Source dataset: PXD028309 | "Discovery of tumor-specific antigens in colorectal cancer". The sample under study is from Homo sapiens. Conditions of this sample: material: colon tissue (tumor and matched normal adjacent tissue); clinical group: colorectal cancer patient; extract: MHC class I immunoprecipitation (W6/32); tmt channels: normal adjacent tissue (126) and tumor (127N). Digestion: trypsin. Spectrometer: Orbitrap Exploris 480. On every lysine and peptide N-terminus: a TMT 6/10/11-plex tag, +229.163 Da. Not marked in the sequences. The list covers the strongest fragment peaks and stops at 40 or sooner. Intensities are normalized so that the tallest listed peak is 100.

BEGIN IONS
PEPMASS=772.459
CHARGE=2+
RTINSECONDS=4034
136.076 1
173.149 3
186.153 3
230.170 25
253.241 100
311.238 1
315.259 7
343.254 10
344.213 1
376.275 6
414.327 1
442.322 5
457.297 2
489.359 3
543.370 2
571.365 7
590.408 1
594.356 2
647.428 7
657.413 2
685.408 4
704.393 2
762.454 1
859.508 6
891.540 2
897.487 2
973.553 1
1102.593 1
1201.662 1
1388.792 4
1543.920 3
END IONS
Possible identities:
1. IVENPDGTLK (confidence 99%)
Mods: only the fixed ones; Share of listed intensity explained: 43%; Cleavages seen: 9 of 9; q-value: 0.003; Protein: Triple functional domain protein (TRIO, O75962); Measured neutral mass: 1542.903 Da; Specificity: one end was not made by the enzyme; Residues whose order the peaks leave open: none
Annotation:
y_1: 376.275
y_2: 489.359
y_3: 590.408
y_4: 647.428
y_5: 762.454
y_6: 859.508
y_7: 973.553
y_8: 1102.593
y_9: 1201.662
b_1: 343.254
b_2: 442.322
b_3: 571.365
b_4: 685.408
b_6: 897.487
a_1: 315.259
a_2: 414.327
a_3: 543.370
a_4: 657.413
whole tag: 230.170